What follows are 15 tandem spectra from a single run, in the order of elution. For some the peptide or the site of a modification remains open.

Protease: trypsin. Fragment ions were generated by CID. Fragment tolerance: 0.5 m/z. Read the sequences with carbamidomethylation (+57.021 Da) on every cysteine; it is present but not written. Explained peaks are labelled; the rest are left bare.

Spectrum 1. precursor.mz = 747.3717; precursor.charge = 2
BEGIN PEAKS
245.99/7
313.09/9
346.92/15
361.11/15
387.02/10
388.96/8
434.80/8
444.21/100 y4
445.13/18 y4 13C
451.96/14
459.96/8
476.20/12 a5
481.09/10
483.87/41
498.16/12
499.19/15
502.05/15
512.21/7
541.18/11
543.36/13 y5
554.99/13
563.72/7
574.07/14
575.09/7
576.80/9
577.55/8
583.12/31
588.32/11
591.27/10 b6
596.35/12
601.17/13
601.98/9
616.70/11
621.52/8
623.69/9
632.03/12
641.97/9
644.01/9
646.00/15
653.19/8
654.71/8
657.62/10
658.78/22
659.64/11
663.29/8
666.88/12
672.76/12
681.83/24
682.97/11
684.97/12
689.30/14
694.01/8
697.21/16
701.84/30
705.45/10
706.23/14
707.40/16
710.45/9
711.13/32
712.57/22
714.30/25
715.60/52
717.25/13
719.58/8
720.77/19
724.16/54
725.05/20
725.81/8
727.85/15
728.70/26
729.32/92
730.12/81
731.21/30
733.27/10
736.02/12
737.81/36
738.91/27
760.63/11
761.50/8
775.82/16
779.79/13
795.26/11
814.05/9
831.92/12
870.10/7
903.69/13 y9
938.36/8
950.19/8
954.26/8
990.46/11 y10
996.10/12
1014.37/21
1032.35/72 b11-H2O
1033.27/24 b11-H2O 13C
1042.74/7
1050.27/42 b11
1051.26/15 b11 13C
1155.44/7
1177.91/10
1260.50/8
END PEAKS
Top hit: DTEASSSATTVPVTK
Confidence: firm
Precursor mass error: +2.1 ppm
Explained intensity: 19%
Observed mass: 1492.729 Da
Residues whose order the peaks leave open: D1-S5, S7-T10, P12-K15

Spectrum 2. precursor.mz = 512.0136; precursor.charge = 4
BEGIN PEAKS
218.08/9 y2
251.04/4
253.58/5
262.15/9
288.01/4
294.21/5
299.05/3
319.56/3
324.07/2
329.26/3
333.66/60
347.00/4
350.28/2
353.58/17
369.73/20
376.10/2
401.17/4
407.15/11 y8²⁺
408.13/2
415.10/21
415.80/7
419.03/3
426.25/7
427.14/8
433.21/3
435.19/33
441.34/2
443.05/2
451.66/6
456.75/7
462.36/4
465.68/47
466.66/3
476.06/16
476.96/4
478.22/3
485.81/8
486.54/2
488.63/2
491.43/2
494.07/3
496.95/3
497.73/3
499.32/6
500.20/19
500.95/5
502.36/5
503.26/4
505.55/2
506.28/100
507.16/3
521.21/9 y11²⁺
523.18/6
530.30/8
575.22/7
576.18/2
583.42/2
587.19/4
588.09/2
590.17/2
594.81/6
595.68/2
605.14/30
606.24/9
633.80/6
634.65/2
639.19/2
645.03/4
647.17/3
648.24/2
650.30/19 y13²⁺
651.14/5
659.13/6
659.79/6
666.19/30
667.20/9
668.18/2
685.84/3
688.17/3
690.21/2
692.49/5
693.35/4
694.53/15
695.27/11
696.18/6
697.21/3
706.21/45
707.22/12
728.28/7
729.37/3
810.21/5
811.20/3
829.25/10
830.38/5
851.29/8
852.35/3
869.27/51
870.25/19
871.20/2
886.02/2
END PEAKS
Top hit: ACLWGTGCVAGVLLQPSGAK
Confidence: good
Precursor mass error: +0.9 ppm
Explained intensity: 5%
Observed mass: 2044.025 Da
Residues whose order the peaks leave open: A1-G7, C8-V9, A10-V12, L13-G18, A19-K20

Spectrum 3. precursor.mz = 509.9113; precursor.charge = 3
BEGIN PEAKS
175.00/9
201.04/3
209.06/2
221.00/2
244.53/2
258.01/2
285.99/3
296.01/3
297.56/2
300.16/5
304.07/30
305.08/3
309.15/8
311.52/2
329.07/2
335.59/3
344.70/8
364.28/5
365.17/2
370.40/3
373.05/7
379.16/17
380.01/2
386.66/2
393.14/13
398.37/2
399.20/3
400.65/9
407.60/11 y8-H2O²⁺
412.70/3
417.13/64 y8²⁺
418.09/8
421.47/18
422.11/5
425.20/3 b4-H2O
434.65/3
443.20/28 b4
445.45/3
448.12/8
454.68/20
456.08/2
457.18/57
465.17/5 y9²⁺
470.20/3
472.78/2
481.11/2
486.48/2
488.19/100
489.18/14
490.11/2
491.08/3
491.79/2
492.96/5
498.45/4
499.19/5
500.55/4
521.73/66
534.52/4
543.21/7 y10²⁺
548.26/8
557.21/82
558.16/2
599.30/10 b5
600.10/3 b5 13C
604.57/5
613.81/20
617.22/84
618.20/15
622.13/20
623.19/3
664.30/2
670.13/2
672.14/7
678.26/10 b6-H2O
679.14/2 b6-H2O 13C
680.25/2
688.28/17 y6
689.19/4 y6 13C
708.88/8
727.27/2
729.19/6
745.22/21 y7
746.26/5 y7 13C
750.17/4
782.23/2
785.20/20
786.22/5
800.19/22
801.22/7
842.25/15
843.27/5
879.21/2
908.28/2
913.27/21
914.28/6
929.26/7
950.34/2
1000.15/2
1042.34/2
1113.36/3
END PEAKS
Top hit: QGQERPSGPENNSK
Confidence: firm
Precursor mass error: +3.1 ppm
Explained intensity: 18%
Observed mass: 1526.712 Da
Residues whose order the peaks leave open: Q1-E4, P9-K14

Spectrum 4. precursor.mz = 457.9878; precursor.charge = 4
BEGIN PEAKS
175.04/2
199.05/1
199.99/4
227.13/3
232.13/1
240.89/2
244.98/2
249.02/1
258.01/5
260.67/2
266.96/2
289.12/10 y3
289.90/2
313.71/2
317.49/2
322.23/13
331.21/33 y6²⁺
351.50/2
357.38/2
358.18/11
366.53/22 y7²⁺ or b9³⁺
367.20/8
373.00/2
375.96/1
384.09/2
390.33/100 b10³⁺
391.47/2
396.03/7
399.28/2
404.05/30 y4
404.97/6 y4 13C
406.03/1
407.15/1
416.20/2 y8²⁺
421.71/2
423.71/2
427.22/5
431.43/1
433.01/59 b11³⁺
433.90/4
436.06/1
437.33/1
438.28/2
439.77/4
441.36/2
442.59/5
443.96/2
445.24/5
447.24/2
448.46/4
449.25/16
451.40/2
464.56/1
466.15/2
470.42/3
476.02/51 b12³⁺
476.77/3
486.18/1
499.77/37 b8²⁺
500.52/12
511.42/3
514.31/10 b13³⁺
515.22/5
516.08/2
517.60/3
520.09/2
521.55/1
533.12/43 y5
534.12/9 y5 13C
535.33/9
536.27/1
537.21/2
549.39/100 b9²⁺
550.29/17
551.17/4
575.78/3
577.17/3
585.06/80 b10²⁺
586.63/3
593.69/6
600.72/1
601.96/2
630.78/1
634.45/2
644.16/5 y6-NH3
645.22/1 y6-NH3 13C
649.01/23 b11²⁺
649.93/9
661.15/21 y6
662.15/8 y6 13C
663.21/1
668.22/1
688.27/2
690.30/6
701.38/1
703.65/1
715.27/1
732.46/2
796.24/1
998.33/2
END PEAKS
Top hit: RHILIYSDVAQEDGGR
Confidence: firm
Precursor mass error: -0.4 ppm
Explained intensity: 71%
Observed mass: 1827.922 Da
Residues whose order the peaks leave open: R1-D8, G14-R16

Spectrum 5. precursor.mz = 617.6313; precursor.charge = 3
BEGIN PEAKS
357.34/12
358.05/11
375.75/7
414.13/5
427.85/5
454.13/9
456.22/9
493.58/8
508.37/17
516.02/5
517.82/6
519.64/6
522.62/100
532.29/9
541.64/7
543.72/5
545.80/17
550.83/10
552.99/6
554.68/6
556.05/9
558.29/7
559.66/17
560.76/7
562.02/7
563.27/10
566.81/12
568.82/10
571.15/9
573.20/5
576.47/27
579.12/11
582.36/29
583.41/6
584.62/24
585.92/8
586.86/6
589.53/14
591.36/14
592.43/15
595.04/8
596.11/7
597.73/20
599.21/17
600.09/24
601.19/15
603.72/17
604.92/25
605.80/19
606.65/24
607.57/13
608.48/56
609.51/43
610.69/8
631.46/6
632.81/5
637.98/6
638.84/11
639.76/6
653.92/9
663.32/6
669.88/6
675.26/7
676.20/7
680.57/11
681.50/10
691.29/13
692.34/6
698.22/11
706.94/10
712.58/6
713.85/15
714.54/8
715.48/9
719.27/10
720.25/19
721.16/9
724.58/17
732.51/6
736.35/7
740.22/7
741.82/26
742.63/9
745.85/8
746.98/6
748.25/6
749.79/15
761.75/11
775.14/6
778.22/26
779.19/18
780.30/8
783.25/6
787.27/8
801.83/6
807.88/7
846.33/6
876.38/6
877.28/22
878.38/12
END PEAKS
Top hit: VQQPFNLPM(ox)DSCVATK
Confidence: tentative
Observed mass: 1849.872 Da

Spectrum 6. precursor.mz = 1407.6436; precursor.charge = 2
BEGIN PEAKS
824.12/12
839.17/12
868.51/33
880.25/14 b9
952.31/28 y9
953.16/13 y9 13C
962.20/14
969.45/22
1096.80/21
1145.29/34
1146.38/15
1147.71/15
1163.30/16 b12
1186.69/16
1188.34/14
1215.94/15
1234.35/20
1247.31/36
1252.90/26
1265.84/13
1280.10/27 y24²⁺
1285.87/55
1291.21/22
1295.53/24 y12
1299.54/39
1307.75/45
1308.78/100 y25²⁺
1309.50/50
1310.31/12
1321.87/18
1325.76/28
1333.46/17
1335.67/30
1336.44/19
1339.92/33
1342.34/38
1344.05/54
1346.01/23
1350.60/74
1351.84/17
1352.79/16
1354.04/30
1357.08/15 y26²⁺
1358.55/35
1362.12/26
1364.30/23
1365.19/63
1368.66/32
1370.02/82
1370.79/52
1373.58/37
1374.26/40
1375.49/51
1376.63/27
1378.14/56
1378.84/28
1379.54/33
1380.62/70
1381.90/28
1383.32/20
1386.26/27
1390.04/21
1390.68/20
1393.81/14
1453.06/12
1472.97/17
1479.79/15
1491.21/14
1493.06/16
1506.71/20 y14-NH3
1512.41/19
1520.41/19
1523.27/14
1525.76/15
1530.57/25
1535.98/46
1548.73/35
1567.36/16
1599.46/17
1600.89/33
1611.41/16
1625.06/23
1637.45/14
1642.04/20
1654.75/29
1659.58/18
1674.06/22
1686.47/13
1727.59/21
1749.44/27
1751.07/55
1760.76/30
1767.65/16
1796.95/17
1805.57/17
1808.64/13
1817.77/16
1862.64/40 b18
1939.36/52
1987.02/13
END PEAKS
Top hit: TPGATGHEEEGPQLDVEDLNTGFEGSK
Confidence: good
Precursor mass error: +3.5 ppm
Explained intensity: 11%
Observed mass: 2813.273 Da
Residues whose order the peaks leave open: A4-E9, E10-P12, Q13-D15, V16-D18, L19-K27

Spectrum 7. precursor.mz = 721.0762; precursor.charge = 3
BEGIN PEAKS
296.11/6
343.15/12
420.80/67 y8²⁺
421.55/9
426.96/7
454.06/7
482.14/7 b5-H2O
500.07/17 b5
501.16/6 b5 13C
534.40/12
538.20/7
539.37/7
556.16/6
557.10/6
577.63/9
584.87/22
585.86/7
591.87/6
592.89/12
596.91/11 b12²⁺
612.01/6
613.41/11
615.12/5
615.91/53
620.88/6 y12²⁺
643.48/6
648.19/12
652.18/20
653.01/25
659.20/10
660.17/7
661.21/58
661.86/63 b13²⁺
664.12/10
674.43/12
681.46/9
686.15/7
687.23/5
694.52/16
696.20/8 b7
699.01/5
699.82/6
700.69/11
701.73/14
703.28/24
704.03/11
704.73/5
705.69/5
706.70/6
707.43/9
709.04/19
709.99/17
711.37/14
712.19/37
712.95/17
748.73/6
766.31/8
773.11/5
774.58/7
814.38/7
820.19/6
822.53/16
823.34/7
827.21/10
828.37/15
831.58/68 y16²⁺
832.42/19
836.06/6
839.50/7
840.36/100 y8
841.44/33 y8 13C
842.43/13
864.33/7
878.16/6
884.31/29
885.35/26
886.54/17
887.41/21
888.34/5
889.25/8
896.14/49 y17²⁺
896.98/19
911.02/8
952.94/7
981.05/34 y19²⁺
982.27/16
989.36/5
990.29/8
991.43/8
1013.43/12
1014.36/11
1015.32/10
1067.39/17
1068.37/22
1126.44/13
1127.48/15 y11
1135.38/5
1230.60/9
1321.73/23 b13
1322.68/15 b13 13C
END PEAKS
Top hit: SLGIEPVKPIGTEPGPSILEK
Confidence: firm
Precursor mass error: +1.2 ppm
Explained intensity: 34%
Observed mass: 2160.207 Da
Residues whose order the peaks leave open: S1-L2, G3-I4, P6-V7, K8-P9, G11-T12, P14-K21

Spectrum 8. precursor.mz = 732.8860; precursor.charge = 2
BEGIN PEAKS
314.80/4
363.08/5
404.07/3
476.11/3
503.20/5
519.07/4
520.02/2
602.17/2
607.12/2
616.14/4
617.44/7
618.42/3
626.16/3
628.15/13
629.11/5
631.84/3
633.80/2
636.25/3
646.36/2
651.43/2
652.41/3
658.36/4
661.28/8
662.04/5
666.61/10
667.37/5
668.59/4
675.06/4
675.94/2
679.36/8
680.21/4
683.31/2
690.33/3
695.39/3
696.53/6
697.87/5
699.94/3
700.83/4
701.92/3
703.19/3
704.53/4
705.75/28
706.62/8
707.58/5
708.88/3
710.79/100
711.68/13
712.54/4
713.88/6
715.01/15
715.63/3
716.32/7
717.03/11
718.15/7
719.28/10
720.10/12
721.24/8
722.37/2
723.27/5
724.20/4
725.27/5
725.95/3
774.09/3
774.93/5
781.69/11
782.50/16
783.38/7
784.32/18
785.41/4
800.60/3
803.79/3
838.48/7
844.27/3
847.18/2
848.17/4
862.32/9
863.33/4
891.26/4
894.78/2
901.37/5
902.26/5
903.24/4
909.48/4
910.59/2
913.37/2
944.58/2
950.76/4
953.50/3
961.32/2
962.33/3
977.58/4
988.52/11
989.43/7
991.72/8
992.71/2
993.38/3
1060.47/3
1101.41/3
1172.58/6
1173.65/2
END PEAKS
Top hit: no confident match
Observed mass: 1463.757 Da

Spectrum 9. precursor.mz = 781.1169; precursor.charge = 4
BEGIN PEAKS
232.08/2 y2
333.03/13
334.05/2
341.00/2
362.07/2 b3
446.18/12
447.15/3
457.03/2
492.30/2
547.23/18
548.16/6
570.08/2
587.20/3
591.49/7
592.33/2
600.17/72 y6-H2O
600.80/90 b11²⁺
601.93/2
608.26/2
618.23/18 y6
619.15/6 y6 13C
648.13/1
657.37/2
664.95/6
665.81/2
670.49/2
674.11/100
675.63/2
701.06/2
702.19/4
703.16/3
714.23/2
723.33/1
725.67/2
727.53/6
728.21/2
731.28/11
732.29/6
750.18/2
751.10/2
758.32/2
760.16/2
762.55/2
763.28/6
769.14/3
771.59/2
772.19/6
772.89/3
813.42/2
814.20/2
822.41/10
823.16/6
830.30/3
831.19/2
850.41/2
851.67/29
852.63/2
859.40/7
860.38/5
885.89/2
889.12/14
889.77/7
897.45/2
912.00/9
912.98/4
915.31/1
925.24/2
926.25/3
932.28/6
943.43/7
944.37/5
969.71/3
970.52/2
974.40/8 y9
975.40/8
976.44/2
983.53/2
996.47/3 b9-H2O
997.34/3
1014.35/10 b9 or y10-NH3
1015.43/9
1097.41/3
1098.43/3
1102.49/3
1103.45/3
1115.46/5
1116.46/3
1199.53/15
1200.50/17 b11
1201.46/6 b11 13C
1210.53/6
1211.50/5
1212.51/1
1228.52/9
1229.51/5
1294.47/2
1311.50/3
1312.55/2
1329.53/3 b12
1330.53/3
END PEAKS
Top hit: TLFLTLPDIGEEGASDGDSGDGEARGLSEGR
Confidence: good
Precursor mass error: -3.2 ppm
Explained intensity: 32%
Observed mass: 3120.438 Da
Residues whose order the peaks leave open: T1-F3, L4-E11, G13-G22, E23-R25, G26-E29, G30-R31

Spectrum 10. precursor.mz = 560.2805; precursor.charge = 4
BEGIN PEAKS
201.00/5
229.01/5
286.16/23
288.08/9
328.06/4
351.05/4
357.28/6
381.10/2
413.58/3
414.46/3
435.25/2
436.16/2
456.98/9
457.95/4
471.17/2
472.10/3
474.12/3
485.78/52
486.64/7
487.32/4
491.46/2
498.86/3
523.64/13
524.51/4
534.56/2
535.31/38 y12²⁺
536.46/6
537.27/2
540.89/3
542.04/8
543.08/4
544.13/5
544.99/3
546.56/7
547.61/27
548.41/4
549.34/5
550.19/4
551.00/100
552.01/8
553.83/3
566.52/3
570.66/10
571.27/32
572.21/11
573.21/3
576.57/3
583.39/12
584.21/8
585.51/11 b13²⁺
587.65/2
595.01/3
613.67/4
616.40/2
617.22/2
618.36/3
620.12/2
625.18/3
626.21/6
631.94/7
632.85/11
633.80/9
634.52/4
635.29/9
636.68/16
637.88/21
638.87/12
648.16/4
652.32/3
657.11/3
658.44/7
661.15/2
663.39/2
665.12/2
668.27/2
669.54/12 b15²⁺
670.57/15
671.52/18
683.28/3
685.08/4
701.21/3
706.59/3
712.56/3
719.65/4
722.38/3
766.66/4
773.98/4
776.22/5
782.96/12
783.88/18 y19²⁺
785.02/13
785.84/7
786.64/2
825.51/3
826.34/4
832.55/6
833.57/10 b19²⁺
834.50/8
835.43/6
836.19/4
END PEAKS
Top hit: EERGEAAAAGAGVPAEAAGRGAGGR
Confidence: firm
Precursor mass error: +1.4 ppm
Explained intensity: 11%
Observed mass: 2237.093 Da
Residues whose order the peaks leave open: E1-A6, A7-V13, P14-A15, E16-G19, R20-R25

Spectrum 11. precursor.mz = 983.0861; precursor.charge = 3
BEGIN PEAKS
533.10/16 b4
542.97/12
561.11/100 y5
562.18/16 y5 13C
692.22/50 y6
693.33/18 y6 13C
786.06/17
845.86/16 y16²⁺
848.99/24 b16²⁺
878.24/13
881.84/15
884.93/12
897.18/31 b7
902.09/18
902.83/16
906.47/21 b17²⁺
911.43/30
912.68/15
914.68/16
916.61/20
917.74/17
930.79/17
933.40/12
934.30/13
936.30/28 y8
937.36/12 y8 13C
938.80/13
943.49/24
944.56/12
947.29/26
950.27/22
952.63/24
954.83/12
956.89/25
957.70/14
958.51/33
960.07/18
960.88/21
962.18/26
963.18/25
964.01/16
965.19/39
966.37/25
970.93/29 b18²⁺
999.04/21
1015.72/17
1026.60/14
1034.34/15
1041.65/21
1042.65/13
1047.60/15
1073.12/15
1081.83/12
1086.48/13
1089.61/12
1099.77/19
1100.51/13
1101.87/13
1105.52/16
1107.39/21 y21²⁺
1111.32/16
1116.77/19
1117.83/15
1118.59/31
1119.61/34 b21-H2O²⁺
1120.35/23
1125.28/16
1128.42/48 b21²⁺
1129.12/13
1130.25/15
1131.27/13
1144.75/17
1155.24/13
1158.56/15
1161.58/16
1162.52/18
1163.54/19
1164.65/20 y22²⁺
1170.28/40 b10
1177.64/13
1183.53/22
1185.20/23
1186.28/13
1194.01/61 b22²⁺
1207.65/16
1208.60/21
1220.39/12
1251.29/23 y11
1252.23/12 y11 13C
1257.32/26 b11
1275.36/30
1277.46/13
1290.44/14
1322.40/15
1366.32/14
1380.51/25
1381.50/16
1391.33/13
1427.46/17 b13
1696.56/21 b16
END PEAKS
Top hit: (ac)-MMNNSNYSDASGLGLVDEADEMPSTEK
Confidence: firm
Precursor mass error: +5.4 ppm
Explained intensity: 33%
Observed mass: 2946.236 Da
Residues whose order the peaks leave open: M1-N4, S8-A10, G12-L13, G14-V16, D20-E21, P23-K27

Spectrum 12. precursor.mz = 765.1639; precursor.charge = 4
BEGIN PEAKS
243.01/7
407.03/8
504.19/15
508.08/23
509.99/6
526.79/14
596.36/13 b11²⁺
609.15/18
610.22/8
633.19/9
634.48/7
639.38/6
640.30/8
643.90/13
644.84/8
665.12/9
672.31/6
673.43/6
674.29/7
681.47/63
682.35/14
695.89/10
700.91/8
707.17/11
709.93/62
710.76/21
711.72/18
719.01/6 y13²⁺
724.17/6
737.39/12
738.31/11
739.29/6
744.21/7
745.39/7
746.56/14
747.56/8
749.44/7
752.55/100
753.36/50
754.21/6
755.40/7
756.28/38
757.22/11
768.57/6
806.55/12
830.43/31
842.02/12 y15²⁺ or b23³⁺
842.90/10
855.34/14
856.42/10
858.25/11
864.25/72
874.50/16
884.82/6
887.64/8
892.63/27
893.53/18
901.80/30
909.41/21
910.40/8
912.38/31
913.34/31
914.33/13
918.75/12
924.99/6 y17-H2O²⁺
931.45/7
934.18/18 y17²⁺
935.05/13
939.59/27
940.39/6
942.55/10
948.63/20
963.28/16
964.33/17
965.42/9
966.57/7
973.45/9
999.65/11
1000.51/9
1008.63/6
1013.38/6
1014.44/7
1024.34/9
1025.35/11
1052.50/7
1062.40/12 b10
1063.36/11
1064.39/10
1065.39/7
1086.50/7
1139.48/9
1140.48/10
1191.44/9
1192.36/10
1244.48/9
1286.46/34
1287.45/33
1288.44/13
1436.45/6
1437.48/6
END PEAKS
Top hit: NLSLGLHVEVEPSVFFTRVSTLPATSTR
Confidence: good
Precursor mass error: -1.0 ppm
Explained intensity: 4%
Observed mass: 3056.626 Da
Residues whose order the peaks leave open: N1-V10, P12-F15, F16-R28

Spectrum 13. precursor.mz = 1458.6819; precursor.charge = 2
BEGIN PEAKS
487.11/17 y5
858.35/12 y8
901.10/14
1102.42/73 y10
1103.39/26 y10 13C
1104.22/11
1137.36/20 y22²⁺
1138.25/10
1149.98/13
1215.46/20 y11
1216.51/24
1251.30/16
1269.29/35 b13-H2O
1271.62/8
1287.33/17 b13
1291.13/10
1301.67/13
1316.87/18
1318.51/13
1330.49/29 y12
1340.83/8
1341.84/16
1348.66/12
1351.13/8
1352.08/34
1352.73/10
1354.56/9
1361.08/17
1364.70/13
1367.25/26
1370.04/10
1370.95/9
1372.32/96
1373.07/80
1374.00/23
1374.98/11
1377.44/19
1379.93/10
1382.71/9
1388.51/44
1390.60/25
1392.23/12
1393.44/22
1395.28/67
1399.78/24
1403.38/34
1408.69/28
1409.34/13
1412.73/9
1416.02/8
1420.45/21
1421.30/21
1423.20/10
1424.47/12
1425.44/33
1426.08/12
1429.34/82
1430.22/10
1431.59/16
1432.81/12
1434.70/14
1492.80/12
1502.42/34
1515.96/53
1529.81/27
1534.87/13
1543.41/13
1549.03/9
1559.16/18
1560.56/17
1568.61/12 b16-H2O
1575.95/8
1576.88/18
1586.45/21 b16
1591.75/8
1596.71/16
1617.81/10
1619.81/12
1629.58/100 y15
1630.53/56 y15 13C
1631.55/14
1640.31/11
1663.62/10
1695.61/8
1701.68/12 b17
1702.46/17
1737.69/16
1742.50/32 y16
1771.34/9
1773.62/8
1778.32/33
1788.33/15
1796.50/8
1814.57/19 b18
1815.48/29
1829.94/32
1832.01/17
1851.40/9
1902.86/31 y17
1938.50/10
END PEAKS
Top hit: GLEDLDGGLGSCLPSDDLPFLEEPASGR
Confidence: good
Precursor mass error: -0.1 ppm
Explained intensity: 25%
Observed mass: 2915.349 Da
Residues whose order the peaks leave open: G1-D6, G7-S11, P14-D16, P19-F20, L21-E23, P24-R28

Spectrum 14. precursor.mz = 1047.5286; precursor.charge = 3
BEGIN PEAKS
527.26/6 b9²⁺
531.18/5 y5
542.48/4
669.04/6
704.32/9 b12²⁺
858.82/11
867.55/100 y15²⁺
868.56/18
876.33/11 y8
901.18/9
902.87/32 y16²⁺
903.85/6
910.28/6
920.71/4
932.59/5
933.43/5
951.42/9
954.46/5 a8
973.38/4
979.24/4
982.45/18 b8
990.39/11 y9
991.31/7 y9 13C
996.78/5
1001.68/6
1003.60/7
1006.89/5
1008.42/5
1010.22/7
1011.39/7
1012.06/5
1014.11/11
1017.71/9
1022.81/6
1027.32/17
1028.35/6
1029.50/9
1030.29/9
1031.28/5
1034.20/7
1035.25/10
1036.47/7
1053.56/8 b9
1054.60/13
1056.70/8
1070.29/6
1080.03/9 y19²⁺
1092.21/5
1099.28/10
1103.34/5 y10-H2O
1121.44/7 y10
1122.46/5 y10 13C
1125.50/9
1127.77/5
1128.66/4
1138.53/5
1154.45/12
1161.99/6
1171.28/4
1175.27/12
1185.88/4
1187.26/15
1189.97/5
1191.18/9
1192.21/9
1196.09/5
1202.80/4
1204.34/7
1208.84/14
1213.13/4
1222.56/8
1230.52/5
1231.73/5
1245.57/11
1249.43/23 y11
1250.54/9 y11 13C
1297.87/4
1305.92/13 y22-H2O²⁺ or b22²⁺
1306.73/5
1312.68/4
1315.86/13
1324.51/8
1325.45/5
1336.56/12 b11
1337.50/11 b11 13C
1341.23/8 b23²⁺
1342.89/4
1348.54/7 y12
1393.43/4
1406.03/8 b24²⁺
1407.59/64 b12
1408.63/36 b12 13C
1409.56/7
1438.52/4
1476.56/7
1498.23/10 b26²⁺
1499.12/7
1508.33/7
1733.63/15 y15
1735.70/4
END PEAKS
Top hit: SLLVVHFWAPWAPQCVQMNDVMAELAK
Confidence: good
Precursor mass error: +6.2 ppm
Explained intensity: 47%
Observed mass: 3139.564 Da
Residues whose order the peaks leave open: S1-W8, P10-W11, P13-C15, D20-M22, L25-A26

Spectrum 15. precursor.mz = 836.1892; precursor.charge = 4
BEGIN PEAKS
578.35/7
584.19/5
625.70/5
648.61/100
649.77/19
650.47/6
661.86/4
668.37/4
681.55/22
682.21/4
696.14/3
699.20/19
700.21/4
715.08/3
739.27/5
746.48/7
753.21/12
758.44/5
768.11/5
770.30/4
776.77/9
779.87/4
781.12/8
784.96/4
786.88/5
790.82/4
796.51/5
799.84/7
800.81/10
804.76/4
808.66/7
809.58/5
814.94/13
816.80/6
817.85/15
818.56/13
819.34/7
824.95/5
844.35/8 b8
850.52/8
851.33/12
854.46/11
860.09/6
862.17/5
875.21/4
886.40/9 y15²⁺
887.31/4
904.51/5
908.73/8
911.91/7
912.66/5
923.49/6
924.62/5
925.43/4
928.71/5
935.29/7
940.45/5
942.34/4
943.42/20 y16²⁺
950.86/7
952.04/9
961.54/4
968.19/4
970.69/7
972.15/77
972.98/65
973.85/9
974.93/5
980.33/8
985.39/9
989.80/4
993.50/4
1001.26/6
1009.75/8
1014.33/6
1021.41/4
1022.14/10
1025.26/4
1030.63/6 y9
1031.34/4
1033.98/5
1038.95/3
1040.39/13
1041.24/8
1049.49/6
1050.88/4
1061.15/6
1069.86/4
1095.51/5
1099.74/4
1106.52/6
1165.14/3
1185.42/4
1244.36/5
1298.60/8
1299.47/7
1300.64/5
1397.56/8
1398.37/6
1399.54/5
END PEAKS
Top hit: MASLLSLQEENQLLQQELSRVEDLLAQSR
Confidence: good
Precursor mass error: -0.6 ppm
Explained intensity: 5%
Observed mass: 3340.728 Da
Residues whose order the peaks leave open: M1-Q8, E9-L13, Q15-R20, V21-R29